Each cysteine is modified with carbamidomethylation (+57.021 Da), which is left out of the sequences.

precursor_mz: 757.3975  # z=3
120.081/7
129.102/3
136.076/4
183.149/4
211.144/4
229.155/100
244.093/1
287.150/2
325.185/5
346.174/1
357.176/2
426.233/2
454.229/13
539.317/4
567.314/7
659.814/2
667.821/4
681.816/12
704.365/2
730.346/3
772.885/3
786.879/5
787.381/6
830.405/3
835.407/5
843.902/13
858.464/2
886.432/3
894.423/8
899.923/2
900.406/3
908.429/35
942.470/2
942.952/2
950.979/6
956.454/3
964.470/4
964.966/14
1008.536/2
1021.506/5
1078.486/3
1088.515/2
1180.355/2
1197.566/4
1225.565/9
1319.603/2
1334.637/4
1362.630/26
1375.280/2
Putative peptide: FRVVSMDENFHPLNELIPL (0.90)
Molecular formula: C104H160N26O29S
Error: +6.2 ppm
Matched intensity: 82%
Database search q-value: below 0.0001
Source protein: Alpha-2-macroglobulin (A2M, P01023)
Protein positions: 146-164
Species: Homo sapiens
Measured neutral mass: 2269.171 Da
Residues the ladder does not order: F1-D7, P18-L19
Assignments: 229.155: y2; 908.429: b15^2; 1362.630: b11; 964.966: b16^2; 454.229: internal PLNE; 843.902: b14^2; 681.816: b11^2; 1225.565: b10; 567.314: internal PLNEL; 120.081: imm F; 787.381: b13^2 M+1; 835.407: b7; 786.879: b13^2; 325.185: internal PLN; 1021.506: b17^2; 964.470: b8; 1334.637: a11; 1197.566: a10; 211.144: y2-H2O; 956.454: b16-NH3^2; 730.346: b12^2; 1078.486: b9; 899.923: b15-NH3^2; 357.176: internal LNE; 287.150: b2-NH3; 244.093: internal EN

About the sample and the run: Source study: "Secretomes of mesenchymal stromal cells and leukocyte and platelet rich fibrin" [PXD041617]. This sample is of Homo sapiens origin. Sample details: material: L-PRF conditioned medium; extract: conditioned medium, 3 kDa ultrafiltration. Digestion enzyme: trypsin. For these measurements the instrument was LTQ Orbitrap Elite and fragmentation was done by HCD.